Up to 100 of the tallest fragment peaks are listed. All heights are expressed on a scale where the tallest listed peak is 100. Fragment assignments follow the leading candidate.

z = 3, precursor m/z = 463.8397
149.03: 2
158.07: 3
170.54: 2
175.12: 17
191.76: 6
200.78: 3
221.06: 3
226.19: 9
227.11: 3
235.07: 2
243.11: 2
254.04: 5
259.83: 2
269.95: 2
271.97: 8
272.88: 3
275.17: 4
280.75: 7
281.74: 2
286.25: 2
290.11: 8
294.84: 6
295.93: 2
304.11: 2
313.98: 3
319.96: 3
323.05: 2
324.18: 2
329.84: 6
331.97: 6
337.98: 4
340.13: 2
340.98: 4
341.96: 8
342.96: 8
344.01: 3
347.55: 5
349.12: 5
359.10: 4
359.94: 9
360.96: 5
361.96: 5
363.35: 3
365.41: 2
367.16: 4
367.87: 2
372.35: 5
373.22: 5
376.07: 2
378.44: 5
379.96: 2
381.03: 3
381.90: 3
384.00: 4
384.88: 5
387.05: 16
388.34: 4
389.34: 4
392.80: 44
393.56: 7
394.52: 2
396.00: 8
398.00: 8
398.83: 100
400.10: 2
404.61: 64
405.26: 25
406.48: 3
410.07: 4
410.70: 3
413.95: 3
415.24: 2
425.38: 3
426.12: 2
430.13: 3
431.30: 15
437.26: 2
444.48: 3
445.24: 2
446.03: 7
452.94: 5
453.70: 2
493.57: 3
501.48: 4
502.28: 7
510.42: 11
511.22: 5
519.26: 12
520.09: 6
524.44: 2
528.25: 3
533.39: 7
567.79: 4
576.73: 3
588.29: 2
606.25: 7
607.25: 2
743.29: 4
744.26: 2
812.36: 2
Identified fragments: {"y1 +R": 175.12, "y2 +D": 290.11, "y4 +DN": 519.26, "y5 +S": 606.25, "y6 +H": 743.29, "b5++": 392.80, "y7-H3PO4": 812.36, "b2-H3PO4": 226.19, "b6-H3PO4++ or y3-NH3": 387.05, "p-H3PO4+++": 431.30, "y5 iso1": 607.25, "y6 iso1": 744.26}
ID: RS[+79.9663]RS[+79.9663]HSDNDR [98%]
Modified residues: phosphorylation on S2 and phosphorylation on S4
Theoretical neutral mass: 1388.4984 Da
Mass error: -0.8 ppm
Intensity explained: 21%
Bond coverage: 5 of 9
From protein: Serine/arginine-rich splicing factor 10 (Srsf10, Q9R0U0)
Residues: 155-164
Organism: Mus musculus
Order not shown by the fragments: R1-S4, D7-N8

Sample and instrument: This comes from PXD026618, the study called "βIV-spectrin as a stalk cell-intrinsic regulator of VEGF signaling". The sample is from Mus musculus. The study asks how the cytoskeletal protein betaIV-spectrin regulates sprouting angiogenesis and VEGF receptor 2 signaling. Proteomes and phosphoproteomes of control and betaIV-spectrin knockdown (shRNA) mouse embryonic endothelial cells were compared by label-free LC-MS/MS. Experimental condition: material: endothelial cells; extract: phosphopeptide enrichment, TiO2. MS used: Orbitrap Fusion Lumos. Fragments were measured at unit resolution, so match them within 0.5 m/z.